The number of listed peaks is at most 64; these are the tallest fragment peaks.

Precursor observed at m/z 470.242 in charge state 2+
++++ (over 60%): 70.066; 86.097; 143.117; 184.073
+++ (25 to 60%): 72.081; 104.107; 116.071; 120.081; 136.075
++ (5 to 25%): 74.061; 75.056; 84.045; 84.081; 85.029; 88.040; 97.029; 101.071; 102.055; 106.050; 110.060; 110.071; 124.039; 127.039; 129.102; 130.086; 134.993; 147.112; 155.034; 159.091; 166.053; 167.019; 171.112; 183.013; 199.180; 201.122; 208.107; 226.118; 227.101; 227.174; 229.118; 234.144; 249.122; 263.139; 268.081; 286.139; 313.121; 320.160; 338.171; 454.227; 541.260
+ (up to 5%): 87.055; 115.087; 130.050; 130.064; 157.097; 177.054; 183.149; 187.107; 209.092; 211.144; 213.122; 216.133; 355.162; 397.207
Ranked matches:
#1 GIDISGYSK, 95%
Mods: none
Chemical formula: C41H66N10O15
Calculated monoisotopic mass: 938.4709 Da
Share of listed intensity explained: 35%
Backbone bonds with an ion: 7 of 8
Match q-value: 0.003
Neutral mass: 938.469 Da
Stretches of unproven order: G1-I2
Fragment matches: {"84.081": "imm(K-NH3)", "86.097": "imm(L/I)", "88.040": "imm(D)", "129.102": "y1-H2O+", "130.086": "y1-NH3+", "136.075": "imm(Y)", "143.117": "a2+", "147.112": "y1+", "171.112": "b2+", "216.133": "y2-H2O+", "234.144": "y2+", "286.139": "b3+", "397.207": "y3+", "454.227": "y4+", "541.260": "y5+"}

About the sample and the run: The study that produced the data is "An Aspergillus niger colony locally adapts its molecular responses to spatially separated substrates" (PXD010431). The sample was taken from Aspergillus niger. Sample details: extract: tryptic peptides. Proteins were proteolysed with trypsin. The mass spectrometer used for acquisition was Q Exactive.